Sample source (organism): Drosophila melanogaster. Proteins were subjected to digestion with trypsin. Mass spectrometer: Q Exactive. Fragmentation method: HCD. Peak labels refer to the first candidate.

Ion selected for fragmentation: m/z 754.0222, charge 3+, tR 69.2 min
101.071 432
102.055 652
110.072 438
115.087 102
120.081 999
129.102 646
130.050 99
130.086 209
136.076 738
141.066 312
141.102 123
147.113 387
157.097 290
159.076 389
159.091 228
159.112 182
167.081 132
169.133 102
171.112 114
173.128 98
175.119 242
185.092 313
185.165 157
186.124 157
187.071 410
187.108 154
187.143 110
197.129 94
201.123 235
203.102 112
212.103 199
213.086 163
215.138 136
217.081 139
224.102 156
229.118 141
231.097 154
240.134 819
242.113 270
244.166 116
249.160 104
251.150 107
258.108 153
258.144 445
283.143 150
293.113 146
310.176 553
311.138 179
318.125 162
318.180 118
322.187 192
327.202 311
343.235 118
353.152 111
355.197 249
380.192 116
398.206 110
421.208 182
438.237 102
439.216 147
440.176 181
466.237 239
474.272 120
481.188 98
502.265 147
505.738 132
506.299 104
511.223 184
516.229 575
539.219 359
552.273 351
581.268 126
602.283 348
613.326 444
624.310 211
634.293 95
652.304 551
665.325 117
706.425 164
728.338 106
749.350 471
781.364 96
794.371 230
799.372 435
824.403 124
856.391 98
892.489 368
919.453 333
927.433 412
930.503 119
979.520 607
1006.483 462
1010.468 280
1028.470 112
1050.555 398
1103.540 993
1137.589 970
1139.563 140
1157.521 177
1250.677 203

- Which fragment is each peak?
  147.11 is y1; 310.18 is y2; 439.22 is y3; 602.28 is y4; 749.35 is y5; 919.45 is y7; 1006.48 is y8; 1103.54 is y9; 552.27 is y9++; 187.07 is b2; 539.22 is b6; 652.30 is b7; 799.37 is b8; 927.43 is b9; 1028.47 is b10; 1157.52 is b11; 129.10 is y1-H2O; 130.09 is y1-NH3; 421.21 is y3-H2O; 634.29 is b7-H2O; 781.36 is b8-H2O; 1010.47 is b10-H2O; 505.74 is b10-H2O++; 159.08 is a2; 511.22 is a6; 624.31 is a7; 224.10 is int PSG-H2O; 240.13 is int SGI-H2O; 242.11 is int PSG; 258.14 is int SGI; 318.18 is int GIF; 322.19 is int AHL; 355.20 is int PSGI; 502.27 is int PSGIF; 665.33 is int PSGIFY; 101.07 is Imm-Q; 102.06 is Imm-E; 110.07 is Imm-H; 120.08 is Imm-F; 136.08 is Imm-Y

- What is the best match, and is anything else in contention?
  ADGSAHLFQTEPSGIFYEYK
Estimated probability: 99%

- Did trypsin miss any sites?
  Zero missed sites.

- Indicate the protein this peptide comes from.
  Proteasome subunit alpha type-7-1 (Prosalpha4, P22769), residues 140 to 159.